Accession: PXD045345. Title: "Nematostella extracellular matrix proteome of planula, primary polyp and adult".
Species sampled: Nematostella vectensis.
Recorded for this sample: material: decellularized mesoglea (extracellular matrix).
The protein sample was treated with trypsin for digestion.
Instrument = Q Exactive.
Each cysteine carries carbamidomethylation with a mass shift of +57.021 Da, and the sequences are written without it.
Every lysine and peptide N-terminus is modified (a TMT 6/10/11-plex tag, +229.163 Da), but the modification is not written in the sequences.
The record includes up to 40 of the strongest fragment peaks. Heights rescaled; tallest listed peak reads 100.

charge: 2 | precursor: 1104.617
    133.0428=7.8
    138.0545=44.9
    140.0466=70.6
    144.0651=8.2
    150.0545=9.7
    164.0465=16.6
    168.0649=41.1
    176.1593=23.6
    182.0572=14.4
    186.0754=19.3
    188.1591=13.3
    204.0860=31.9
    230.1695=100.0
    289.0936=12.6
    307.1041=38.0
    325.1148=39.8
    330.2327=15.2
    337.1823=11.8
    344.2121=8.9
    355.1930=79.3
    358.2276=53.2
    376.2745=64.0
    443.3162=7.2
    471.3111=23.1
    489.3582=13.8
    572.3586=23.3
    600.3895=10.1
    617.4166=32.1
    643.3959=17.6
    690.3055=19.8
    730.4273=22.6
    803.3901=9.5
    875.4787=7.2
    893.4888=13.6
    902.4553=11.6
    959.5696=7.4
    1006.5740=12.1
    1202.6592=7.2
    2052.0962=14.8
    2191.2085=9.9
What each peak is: 230.1695 = intact tag | 330.2327 = a1 | 358.2276 = b1 | 376.2745 = y1 | 443.3162 = a2 | 471.3111 = b2 | 489.3582 = y2 | 572.3586 = b3 | 600.3895 = y3-NH3 | 617.4166 = y3 | 643.3959 = b4 | 730.4273 = b5 | 875.4787 = b6-H2O | 893.4888 = b6 | 959.5696 = y6 | 1006.5740 = b7 | 1202.6592 = y8
Shortlist:
1. QLTASYINENIDQIK	firm
PTMs: only the fixed ones
Molecular formula: C92[13C]8H164N22[15N]2O31
Explained intensity: 44%
Backbone bonds with an ion: 11 of 14
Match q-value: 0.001
Protein's organism: Nematostella vectensis
Measured neutral mass: 2207.219 Da
Termini: one end was not made by the enzyme